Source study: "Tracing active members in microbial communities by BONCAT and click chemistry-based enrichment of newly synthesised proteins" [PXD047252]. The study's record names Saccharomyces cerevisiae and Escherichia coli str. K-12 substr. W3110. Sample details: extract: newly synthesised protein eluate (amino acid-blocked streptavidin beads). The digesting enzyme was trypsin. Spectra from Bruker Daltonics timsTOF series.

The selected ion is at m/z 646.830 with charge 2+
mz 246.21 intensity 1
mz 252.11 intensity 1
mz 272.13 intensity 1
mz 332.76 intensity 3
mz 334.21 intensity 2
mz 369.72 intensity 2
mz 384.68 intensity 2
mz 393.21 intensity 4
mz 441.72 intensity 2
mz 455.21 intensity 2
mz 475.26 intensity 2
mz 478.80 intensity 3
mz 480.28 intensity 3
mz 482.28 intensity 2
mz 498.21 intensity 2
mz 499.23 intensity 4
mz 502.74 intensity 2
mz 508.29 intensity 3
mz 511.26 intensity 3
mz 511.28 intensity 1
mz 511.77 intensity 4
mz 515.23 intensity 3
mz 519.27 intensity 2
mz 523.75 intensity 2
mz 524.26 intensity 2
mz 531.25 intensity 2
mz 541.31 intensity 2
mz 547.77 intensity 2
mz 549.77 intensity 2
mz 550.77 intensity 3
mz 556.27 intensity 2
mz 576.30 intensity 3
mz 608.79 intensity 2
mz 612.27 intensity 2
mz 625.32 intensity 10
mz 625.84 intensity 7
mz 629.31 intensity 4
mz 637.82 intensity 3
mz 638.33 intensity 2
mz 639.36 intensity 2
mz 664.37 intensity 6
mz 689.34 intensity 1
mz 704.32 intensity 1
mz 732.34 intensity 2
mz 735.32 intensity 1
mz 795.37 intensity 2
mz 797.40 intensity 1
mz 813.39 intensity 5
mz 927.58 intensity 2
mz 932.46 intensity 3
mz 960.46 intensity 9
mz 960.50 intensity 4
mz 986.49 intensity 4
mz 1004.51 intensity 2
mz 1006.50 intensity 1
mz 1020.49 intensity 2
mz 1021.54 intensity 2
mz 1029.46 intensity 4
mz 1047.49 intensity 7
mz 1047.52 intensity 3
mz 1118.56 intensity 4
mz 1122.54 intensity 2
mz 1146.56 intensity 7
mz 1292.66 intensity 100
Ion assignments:
480.28	y_4
664.37	y_6
1021.54	y_9
813.39	b_7
960.46	b_8
1047.49	b_9
1146.56	b_10
1004.51	y_9-NH3
612.27	b_5-NH3
932.46	a_8
1118.56	a_10
637.82	p-H2O++
1292.66	p
Putative peptide: (+43.01)-VESRNPSFSVK (prob. 0.80)
Observed mass: 1291.645 Da